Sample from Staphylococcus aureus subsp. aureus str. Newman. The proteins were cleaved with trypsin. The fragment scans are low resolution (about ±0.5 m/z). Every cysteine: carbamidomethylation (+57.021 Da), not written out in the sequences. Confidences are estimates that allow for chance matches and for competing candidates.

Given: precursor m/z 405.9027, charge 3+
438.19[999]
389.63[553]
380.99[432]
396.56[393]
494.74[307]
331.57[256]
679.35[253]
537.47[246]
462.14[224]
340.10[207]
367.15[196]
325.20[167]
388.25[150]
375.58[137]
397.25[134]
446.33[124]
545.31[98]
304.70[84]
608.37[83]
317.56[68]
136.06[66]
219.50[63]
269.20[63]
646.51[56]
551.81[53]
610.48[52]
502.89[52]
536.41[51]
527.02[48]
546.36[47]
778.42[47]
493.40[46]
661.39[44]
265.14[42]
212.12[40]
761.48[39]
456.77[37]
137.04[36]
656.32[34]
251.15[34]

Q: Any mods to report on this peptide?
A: Yes, specifically a heavy SILAC label on K11.

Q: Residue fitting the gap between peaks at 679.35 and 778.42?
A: Delta = 99.07; match: valine (V) (residue mass 99.07).

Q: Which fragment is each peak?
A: {"212.12": "y2 +GK(+8)", "325.20": "y3 +I", "438.19": "y4 +L", "537.47": "y5 +V", "269.20": "y5++", "551.81": "y10++", "251.15": "b2 +LH", "679.35": "b6", "340.10": "b6++", "778.42": "b7 +V", "389.63": "b7++", "446.33": "b8++ +L", "502.89": "b9++ +I", "661.39": "b6-H2O", "304.70": "b5++ or y6++", "331.57": "b6-H2O++ or b6-NH3++", "608.37": "y6 or b5"}

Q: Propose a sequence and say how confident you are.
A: LHNENAVLIGK(+8)
Match confidence: confident
Also possible: none

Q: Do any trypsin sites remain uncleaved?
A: None.